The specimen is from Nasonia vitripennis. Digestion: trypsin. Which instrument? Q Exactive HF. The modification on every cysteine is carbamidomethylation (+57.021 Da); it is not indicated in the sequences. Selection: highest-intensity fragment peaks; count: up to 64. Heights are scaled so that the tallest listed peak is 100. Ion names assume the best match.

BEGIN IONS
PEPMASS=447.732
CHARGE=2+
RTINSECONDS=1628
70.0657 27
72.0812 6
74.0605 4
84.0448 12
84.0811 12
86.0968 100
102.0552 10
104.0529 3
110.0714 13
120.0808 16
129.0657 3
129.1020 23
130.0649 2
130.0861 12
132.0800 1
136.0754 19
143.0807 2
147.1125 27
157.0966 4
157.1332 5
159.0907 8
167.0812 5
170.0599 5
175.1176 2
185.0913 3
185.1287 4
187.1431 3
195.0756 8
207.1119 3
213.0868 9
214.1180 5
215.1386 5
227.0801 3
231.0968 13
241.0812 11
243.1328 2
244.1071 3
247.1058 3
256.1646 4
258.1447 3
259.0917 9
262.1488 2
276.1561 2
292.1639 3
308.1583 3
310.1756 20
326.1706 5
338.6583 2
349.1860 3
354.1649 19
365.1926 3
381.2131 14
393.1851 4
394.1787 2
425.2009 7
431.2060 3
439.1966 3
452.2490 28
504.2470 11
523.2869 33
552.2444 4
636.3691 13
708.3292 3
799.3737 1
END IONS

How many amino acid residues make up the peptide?
It contains 8 residues.

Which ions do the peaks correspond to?
147.11: y1 +K, 310.18: y2 +Y, 381.21: y3 +A, 452.25: y4 +A, 523.29: y5 +A, 262.15: y5(2+), 636.37: y6 +L, 259.09: b2 +EE, 129.10: y1-18, 130.09: y1-17, 292.16: y2-18, 241.08: b2-18, 354.16: b3-18, 425.20: b4-18, 102.06: a1, 231.10: a2, 143.08: int AA, 157.13: int LA-28, 185.13: int LA, 214.12: int AAA, 215.14: int EL-28, 243.13: int EL, 256.16: int LAA, 84.04: imm(E-18), 84.08: imm(K-17), 86.10: imm(L/I), 136.08: imm(Y)

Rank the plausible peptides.
EELAAAYK
Chance of being right: 99%
Not ruled out: none

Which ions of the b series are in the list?
b2.